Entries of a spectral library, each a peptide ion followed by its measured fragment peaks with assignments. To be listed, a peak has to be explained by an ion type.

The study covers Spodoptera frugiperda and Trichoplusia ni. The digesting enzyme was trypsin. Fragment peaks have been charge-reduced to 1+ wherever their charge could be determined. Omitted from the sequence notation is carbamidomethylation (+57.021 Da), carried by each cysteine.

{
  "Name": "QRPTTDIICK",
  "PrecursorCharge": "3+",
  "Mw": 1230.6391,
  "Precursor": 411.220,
  "mass_to_charge": [129.102, 130.087, 133.043, 147.113, 201.124, 229.119, 267.158, 268.141, 274.122, 285.167, 289.133, 290.116, 307.143, 415.183, 420.228, 465.257, 466.242, 483.268, 533.313, 566.305, 648.340, 681.331, 682.316, 699.342, 795.401],
  "ab": [23, 14, 18, 20, 20, 9, 6, 50, 18, 17, 14, 11, 100, 6, 50, 11, 12, 13, 14, 7, 14, 29, 40, 37, 9],
  "assignment": ["y(1)-H2O+", "y(1)-NH3+", "immonium C(cam)", "y(1)+", "int. DI-CO", "int. DI", "y(4)++", "b(2)-NH3+", "int. IC", "b(2)+", "y(2)-H2O+", "y(2)-NH3+", "y(2)+", "int. PTTD", "y(3)+", "b(4)-H2O+", "b(4)-NH3+", "b(4)+", "y(4)+", "b(5)-H2O+", "y(5)+", "b(6)-H2O+", "b(6)-NH3+", "b(6)+", "b(7)-NH3+"]
}
Confidence: confident, 99%

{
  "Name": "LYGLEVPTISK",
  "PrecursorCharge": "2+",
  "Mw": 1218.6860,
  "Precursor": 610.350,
  "mass_to_charge": [129.102, 130.086, 136.076, 143.118, 147.113, 171.113, 173.128, 181.097, 199.107, 201.123, 234.145, 249.159, 277.154, 300.155, 334.176, 347.229, 399.224, 527.319, 545.329, 644.402, 773.439, 943.543],
  "ab": [14, 6, 100, 12, 10, 12, 10, 7, 8, 9, 11, 60, 15, 13, 21, 8, 9, 7, 60, 12, 10, 21],
  "assignment": ["y(1)-H2O+", "y(1)-NH3+", "immonium Y", "int. GL-CO", "y(1)+", "int. GL", "int. IS-CO", "int. PT-H2O", "int. PT", "int. IS", "y(2)+", "a(2)+", "b(2)+", "int. GLE", "b(3)+", "y(3)+", "int. GLEV", "y(5)-H2O+", "y(5)+", "y(6)+", "y(7)+", "y(9)+"]
}
Confidence: confident, 99%

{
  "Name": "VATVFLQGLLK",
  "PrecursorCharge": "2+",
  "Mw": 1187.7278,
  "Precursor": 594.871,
  "mass_to_charge": [120.081, 129.102, 130.086, 143.118, 147.113, 171.113, 173.092, 173.128, 183.113, 201.123, 233.165, 247.144, 254.150, 260.197, 261.160, 272.160, 299.172, 348.192, 353.218, 389.217, 412.255, 430.303, 446.240, 541.335, 558.361, 671.444, 818.513, 917.581, 1018.630, 1071.657, 1089.663],
  "ab": [37, 19, 12, 57, 22, 58, 10, 60, 12, 22, 9, 8, 62, 18, 7, 34, 20, 8, 11, 7, 8, 32, 11, 13, 18, 37, 100, 23, 24, 9, 11],
  "assignment": ["immonium F", "y(1)-H2O+", "y(1)-NH3+", "a(2)+", "y(1)+", "b(2)+", "int. AT", "int. TV-CO", "int. TV-H2O", "int. TV", "int. FL-CO", "int. VF", "b(3)-H2O+", "y(2)+", "int. FL", "b(3)+", "int. LQG", "int. TVF", "b(4)-H2O+", "int. FLQ", "int. LQGL", "y(4)+", "int. FLQG", "y(5)-NH3+", "y(5)+", "y(6)+", "y(7)+", "y(8)+", "y(9)+", "y(10)-H2O+", "y(10)+"]
}
Confidence: confident, 99%

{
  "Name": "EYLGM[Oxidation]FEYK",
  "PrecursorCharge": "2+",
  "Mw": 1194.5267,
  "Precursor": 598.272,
  "mass_to_charge": [120.081, 129.102, 130.087, 136.076, 147.113, 265.118, 293.112, 310.176, 358.161, 388.187, 586.287, 726.345, 790.343, 839.430],
  "ab": [76, 37, 20, 100, 33, 56, 8, 33, 15, 9, 12, 29, 21, 13],
  "assignment": ["immonium F", "y(1)-H2O+", "y(1)-NH3+", "immonium Y", "y(1)+", "a(2)+", "b(2)+", "y(2)+", "y(5)-H2O++", "b(3)-H2O+", "y(4)+", "y(6)-CH4SO+", "y(6)+", "y(7)-CH4SO+"]
}
Confidence: confident, 99%